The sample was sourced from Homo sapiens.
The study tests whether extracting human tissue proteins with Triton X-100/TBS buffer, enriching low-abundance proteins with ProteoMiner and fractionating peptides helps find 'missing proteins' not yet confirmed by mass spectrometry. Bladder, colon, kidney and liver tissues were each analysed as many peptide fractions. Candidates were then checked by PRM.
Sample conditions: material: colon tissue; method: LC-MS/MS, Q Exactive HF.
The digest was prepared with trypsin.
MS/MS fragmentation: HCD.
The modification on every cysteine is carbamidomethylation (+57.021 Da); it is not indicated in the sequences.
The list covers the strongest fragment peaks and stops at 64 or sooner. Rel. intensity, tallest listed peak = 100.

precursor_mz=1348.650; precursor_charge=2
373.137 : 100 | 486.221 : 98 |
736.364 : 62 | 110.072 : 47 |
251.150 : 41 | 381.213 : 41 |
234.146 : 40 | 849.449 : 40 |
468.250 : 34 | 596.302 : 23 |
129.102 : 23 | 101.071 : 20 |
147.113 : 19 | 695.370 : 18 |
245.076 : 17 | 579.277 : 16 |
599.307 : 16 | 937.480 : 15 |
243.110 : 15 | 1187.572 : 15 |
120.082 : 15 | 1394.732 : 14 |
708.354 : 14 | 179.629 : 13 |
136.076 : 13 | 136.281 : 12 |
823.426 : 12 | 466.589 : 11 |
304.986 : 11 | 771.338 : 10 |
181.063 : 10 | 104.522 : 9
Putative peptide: DEQLLHLSSQLEDSYNQVQSFSK at M+1 [90%]
Backbone bonds with an ion: 15 of 22 | Protein: Golgin subfamily B member 1 (GOLGB1, Q14789)
Fragment assignments:
m/z 101.071: Imm-Q
m/z 110.072: Imm-H
m/z 120.082: Imm-F
m/z 129.102: y1-H2O
m/z 136.076: Imm-Y
m/z 147.113: y1
m/z 234.146: y2
m/z 243.110: NQ internal
m/z 245.076: b2
m/z 251.150: LH internal
m/z 373.137: b3
m/z 381.213: y3
m/z 468.250: y4
m/z 486.221: b4
m/z 579.277: y5-NH3
m/z 596.302: y5
m/z 599.307: b5
m/z 695.370: y6
m/z 736.364: b6
m/z 823.426: y7
m/z 849.449: b7
m/z 937.480: y8
m/z 1187.572: y10